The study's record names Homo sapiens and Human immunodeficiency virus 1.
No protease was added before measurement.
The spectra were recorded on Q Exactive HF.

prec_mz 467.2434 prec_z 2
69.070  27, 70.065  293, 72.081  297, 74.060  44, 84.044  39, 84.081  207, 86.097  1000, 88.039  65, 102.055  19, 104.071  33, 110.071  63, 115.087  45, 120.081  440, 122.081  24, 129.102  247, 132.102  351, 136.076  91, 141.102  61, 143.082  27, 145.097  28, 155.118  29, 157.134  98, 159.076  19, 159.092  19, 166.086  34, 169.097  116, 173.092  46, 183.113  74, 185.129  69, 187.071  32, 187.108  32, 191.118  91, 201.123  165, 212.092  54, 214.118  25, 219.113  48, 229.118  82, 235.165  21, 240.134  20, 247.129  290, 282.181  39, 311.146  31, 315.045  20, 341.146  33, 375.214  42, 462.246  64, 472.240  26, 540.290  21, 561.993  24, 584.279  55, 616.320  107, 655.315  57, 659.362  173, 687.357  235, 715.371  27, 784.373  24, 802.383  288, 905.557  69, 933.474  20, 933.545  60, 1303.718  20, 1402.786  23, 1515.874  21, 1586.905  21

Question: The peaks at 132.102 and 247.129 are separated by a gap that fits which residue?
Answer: Delta = 115.027; match: aspartate (D) (residue mass 115.027).

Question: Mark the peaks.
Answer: 132.102 -> y1 | 247.129 -> y2 | 472.240 -> y5 | 715.371 -> y7 | 219.113 -> b2 | 375.214 -> b3 | 462.246 -> b4 | 616.320 -> b6 | 687.357 -> b7 | 802.383 -> b8 | 229.118 -> y2-H2O | 784.373 -> b8-H2O | 191.118 -> a2 | 659.362 -> a7 | 933.474 -> precursor | 159.076 -> int(AD-CO) | 187.071 -> int(AD) | 341.146 -> int(PGAD) | 70.065 -> P immonium | 86.097 -> L/I immonium | 88.039 -> D immonium | 120.081 -> F immonium

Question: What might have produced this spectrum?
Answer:
1. FARSPGADL (secure, 99%)
Probable second peptide in the scan: IAPALVSKKLNVTEQEK [z=4] - 185.129 -> b2 | 282.181 -> b3 | 1303.718 -> y11 | 1402.786 -> y12 | 1515.874 -> y13 | 1586.905 -> y14